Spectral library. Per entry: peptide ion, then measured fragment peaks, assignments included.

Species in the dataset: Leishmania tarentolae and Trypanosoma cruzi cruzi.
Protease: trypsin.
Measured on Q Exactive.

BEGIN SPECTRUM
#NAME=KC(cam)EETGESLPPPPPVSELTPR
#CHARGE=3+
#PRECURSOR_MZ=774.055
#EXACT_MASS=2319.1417
#m/e, Int., assignment
167.118, 10, int. PP-28
175.120, 3, y1
178.053, 9, 
195.112, 27, int. PP
199.071, 4, 
210.025, 43, 
211.009, 6, 
213.124, 5, 
221.450, 4, 
255.145, 4, y2-17
272.171, 5, y2
288.118, 4, int. ETG
376.504, 3, 
429.809, 4, 
449.751, 14, y8^2+
452.178, 8, b8-18^2+
464.288, 4, 
498.279, 62, y9^2+
520.165, 5, 
546.025, 5, 
546.804, 94, y10^2+
547.226, 7, 
595.332, 70, y11^2+
643.858, 100, y12^2+
648.268, 6, b5
735.635, 5, 
748.772, 4, 
765.907, 6, 
801.461, 5, 
834.329, 13, b7
898.497, 42, y8
903.352, 35, b8-18
921.361, 32, b8
989.437, 7, 
995.550, 63, y9
1006.440, 19, 
1007.473, 8, 
1016.441, 31, b9-18
1017.431, 18, b9-17
1034.442, 75, b9
1092.604, 95, y10
1131.504, 5, b10
1189.659, 79, y11
1191.681, 6, 
1286.711, 34, y12
1302.632, 6, 
2109.653, 5, 
END SPECTRUM
Estimated probability: 99%

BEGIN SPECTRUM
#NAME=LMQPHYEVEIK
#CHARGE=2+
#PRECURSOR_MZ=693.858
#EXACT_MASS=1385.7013
#m/e, Int., assignment
97.506, 22, 
101.071, 68, imm(Q)
110.439, 8, 
112.239, 8, 
129.102, 23, y1-18
130.086, 26, y1-17
147.112, 46, y1
151.579, 7, 
156.920, 8, 
159.113, 8, 
165.975, 8, 
166.061, 12, 
169.133, 42, 
178.054, 11, 
187.107, 17, 
210.025, 42, 
217.136, 58, a2
235.119, 29, int. PH
245.131, 22, b2
245.441, 8, 
260.106, 9, int. MQ
260.173, 10, 
260.196, 41, y2
268.063, 9, 
316.279, 7, 
373.190, 19, b3
396.344, 7, 
439.839, 9, 
459.236, 15, y7^2+
491.960, 14, 
507.767, 20, y8^2+
527.221, 15, int. PHYE
563.283, 21, y9-17^2+
617.348, 11, y5
755.335, 40, int. PHYEVE
780.407, 22, y6
860.404, 14, 
866.366, 14, 
868.417, 20, 
917.461, 20, y7
999.560, 31, 
1014.524, 100, y8
1096.527, 10, 
1127.516, 23, b9
1128.495, 10, 
END SPECTRUM
Estimated probability: 99%

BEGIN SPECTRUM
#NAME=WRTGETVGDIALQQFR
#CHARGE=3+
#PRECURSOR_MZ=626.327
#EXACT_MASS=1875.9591
#m/e, Int., assignment
130.065, 15, 
157.132, 8, 
159.091, 37, imm(W)
163.789, 8, 
173.128, 9, int. TV-28
175.118, 32, y1
178.053, 46, 
194.811, 9, 
201.123, 8, int. TV
210.024, 97, 
211.010, 55, 
225.042, 14, 
226.042, 11, 
239.094, 23, 
240.094, 14, 
246.123, 12, 
262.056, 21, 
295.106, 17, 
296.101, 12, 
322.187, 17, y2
357.172, 9, b6-18^2+
379.914, 8, 
415.050, 9, 
450.245, 24, y3
454.460, 9, 
558.779, 10, 
561.284, 10, 
578.303, 53, y4
596.748, 58, 
617.761, 40, 
636.254, 21, 
691.382, 58, y5
708.237, 12, 
713.329, 15, b6-18
731.347, 31, b6
762.423, 100, y6
830.413, 16, b7
861.756, 9, 
875.513, 17, y7
978.475, 14, 
979.481, 21, 
1002.459, 87, b9
1047.558, 19, y9
1048.563, 20, y9 13C
1065.506, 15, 
1066.514, 15, 
1186.592, 16, b11
1214.589, 19, 
END SPECTRUM
Estimated probability: 99%